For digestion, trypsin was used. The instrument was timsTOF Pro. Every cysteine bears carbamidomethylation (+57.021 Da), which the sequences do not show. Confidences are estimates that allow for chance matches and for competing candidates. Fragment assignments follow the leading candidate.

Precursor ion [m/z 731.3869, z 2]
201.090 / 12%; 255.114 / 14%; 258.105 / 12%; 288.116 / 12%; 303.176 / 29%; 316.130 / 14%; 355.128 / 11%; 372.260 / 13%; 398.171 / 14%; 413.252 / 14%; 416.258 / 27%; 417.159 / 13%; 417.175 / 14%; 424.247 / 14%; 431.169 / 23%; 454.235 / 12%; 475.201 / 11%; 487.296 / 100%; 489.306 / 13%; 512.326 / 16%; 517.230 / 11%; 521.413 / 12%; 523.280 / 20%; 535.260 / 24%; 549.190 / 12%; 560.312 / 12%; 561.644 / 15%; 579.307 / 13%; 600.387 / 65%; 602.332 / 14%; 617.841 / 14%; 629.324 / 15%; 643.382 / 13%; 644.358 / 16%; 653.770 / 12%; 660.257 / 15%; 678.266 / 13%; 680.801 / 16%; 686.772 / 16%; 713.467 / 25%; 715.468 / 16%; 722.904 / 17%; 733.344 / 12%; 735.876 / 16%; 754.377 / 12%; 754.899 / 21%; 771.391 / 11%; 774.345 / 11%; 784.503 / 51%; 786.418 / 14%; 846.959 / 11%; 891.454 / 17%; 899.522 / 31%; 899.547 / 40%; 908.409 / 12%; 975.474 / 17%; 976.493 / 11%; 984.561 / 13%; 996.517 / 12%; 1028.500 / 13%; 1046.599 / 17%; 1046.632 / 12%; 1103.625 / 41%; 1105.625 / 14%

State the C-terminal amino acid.
R = arginine.

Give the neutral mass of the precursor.
Result 1460.759 Da; calc: (m/z − 1.00728) × 2.

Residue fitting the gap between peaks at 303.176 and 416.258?
Observed difference: 113.082. Matching residue: leucine or isoleucine (L/I). Residue mass: 113.084.

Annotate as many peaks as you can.
487.296,y5
600.387,y6
784.503,y8
1103.625,y11
899.522,y9
303.176,y3
416.258,y4
713.467,y7
1046.599,y10
975.474,b10
660.257,b7-H2O
398.171,b5-H2O
678.266,b7
1028.500,b11-H2O
288.116,internal-SAE

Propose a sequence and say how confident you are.
ASAEGFDALLAIAGR (confident, 99%)